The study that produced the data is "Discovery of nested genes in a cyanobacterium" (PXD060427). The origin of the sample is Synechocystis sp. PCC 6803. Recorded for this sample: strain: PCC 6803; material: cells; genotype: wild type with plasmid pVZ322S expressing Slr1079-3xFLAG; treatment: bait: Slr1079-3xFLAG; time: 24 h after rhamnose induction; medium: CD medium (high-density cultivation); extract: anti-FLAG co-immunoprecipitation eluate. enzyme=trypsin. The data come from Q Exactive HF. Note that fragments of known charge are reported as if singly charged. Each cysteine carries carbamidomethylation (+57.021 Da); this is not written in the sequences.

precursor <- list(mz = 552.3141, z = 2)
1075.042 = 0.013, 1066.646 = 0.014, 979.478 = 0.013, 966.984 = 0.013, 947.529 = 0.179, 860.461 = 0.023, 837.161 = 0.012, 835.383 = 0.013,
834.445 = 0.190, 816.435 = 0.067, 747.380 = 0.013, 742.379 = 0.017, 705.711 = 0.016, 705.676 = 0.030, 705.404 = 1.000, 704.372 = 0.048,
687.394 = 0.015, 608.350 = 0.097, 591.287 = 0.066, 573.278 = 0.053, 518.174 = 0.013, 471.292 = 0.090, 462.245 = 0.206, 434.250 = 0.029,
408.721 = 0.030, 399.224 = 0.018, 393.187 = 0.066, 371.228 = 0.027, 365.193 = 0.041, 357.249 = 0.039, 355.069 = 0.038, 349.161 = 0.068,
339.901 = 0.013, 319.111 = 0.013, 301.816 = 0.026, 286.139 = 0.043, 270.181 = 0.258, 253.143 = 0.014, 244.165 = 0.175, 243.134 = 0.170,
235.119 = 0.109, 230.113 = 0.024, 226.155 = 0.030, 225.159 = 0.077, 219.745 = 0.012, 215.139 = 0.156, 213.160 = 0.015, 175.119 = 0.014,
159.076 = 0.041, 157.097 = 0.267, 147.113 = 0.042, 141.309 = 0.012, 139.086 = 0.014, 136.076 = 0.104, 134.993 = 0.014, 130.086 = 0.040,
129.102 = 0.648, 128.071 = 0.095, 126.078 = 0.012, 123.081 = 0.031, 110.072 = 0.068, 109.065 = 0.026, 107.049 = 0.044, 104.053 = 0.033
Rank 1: GVIEPHNLPK (very strong)
Modifications: none
Molecular formula: C50H82N14O14
Intensity explained: 79%
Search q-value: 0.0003
From protein: NAD(P)H-quinone oxidoreductase subunit I (ndhI, P26525)
Protein's organism: Synechocystis sp.
Peaks accounted for: 147.11: y1, 244.17: y2, 357.25: y3, 471.29: y4, 608.35: y5, 705.40: y6, 834.45: y7, 947.53: y8, 157.10: b2, 270.18: b3, 399.22: b4, 747.38: b7, 860.46: b8, 130.09: y1-NH3, 226.16: y2-H2O, 816.44: y7-H2O, 408.72: y7-H2O++, 139.09: b2-H2O, 129.10: a2, 371.23: a4, 213.16: internal VI, 215.14: internal IE-CO, 235.12: internal PH, 243.13: internal IE, 349.16: internal PHN, 365.19: internal HNL, 462.25: internal PHNL, 110.07: imm H